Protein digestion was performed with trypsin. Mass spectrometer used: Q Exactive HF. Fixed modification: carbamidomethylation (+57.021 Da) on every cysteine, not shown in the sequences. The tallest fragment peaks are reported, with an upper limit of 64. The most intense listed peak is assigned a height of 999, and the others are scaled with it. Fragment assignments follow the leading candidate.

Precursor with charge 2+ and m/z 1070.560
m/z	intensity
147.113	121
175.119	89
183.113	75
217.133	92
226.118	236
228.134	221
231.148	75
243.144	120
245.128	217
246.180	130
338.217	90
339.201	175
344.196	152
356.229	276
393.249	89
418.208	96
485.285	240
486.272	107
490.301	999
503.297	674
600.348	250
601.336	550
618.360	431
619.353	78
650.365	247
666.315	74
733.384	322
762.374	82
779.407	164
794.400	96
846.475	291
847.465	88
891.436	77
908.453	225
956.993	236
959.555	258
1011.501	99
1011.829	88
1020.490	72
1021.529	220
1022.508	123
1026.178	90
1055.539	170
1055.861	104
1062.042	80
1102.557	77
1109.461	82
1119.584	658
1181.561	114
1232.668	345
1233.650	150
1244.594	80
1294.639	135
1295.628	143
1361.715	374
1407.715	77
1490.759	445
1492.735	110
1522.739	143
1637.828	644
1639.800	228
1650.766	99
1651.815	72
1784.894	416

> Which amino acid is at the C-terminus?
Residue: lysine (K).

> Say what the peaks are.
y1 147.113
y2 246.180
y3 393.249
y4 490.301
y5 618.360
y6 733.384
y7 846.475
y8 959.555
y9 1119.584
y10 1232.668
y11 1361.715
y12 1490.759
y13 1637.828
y14 1784.894
y15^2 956.993
b2 228.134
b3 356.229
b4 503.297
b5 650.365
b6 779.407
b7 908.453
b8 1021.529
b9 1181.561
b10 1294.639
b11 1407.715
b12 1522.739
y5-NH3 601.336
y9-NH3 1102.557
b3-H2O 338.217
b3-NH3 339.201
b4-H2O 485.285
b4-NH3 486.272
b6-NH3 762.374
b7-NH3 891.436
parent-NH3^2 1062.042
int(PF-CO) 217.133
int(QP) 226.118
int(NK) 243.144
int(PF) 245.128
int(PFV) 344.196

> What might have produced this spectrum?
- LNKFFEEICLLDQPFVK | 0.99

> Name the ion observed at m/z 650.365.
The peak at m/z 650.365 belongs to b5, i.e. the first 5 residues (LNKFF), charge 1+.

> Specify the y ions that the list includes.
y1, y2, y3, y4, y5, y6, y7, y8, y9, y10, y11, y12, y13, y14 and y15.